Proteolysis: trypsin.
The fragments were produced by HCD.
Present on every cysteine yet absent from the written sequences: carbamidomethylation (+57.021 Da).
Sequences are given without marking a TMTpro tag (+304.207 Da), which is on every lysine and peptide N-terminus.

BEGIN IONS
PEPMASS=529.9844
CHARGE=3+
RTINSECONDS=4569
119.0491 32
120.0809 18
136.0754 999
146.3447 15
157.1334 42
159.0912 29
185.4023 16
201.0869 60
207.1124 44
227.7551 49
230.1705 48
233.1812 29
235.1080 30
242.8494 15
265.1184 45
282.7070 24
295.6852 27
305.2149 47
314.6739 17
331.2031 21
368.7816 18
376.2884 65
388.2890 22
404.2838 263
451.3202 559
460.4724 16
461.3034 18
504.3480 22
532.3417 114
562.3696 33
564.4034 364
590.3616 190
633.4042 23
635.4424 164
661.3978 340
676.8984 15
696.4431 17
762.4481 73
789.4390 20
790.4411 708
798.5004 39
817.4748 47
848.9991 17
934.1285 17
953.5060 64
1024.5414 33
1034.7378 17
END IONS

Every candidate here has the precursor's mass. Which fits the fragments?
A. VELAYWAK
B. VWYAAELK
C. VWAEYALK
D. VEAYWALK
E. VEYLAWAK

(C)

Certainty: almost certain, 99%
Peak identities:
mz,ion
451.3202,y1 +K
564.4034,y2 +L
282.7070,y2 2+
635.4424,y3 +A
798.5004,y4 +Y
404.2838,b1 +V
590.3616,b2 +W
661.3978,b3 +A
790.4411,b4 +E
953.5060,b5 +Y
1024.5414,b6 +A
376.2884,a1
562.3696,a2
633.4042,a3
762.4481,a4
201.0869,int. AE
207.1124,int. YA-CO
235.1080,int. YA
136.0754,imm Y
159.0912,imm W
305.2149,intact tag